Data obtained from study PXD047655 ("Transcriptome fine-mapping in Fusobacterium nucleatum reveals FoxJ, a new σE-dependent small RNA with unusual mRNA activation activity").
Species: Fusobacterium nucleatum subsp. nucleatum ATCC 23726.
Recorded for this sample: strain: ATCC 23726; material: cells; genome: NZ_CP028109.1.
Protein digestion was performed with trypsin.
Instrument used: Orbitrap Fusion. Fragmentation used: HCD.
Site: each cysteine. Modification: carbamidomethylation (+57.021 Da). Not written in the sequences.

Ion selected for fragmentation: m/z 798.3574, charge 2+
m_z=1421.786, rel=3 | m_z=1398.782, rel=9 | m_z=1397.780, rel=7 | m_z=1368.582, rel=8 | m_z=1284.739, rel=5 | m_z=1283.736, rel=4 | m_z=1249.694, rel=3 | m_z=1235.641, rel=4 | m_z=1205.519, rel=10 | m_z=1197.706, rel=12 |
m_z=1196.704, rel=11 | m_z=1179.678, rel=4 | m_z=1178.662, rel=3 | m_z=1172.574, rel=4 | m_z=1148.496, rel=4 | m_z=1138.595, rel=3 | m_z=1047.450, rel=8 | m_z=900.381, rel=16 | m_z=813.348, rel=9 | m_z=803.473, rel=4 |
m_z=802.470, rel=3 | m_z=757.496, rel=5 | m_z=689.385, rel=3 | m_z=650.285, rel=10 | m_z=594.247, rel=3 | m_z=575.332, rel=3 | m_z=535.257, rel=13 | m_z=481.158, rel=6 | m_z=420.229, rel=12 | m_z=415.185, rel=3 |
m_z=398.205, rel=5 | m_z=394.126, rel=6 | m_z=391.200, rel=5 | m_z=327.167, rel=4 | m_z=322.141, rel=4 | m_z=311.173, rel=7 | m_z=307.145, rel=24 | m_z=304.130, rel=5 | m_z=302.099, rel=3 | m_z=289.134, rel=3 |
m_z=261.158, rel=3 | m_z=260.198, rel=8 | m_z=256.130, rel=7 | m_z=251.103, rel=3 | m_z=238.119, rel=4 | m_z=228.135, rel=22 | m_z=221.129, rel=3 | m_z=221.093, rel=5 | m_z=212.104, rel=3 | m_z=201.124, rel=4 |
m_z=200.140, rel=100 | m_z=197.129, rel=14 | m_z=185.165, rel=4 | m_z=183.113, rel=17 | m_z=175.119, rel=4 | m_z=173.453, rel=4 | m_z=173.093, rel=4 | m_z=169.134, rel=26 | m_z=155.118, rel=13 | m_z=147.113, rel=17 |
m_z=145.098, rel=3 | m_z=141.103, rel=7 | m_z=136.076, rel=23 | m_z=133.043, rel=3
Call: NIYGTFSYDDLCK (99%)
Mods: only the fixed ones
Precursor error: +1.8 ppm
Intensity explained: 56%
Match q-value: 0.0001
From protein: 3-dehydroquinate dehydratase (aroQ, Q8RH64)
Location: 20-32
Taxon: Fusobacterium nucleatum
Precursor neutral mass: 1594.700 Da
Identified fragments:
147.113 y1
307.145 y2
420.229 y3
535.257 y4
650.285 y5
813.348 y6
900.381 y7
1047.450 y8
1148.496 y9
1205.519 y10
1368.582 y11
228.135 b2
391.200 b3
289.134 y2-H2O
200.140 a2
221.093 int. YG
251.103 int. SY
304.130 int. YGT-H2O
322.141 int. YGT
394.126 int. YDD
481.158 int. SYDD
133.043 C(cam) immonium
136.076 Y immonium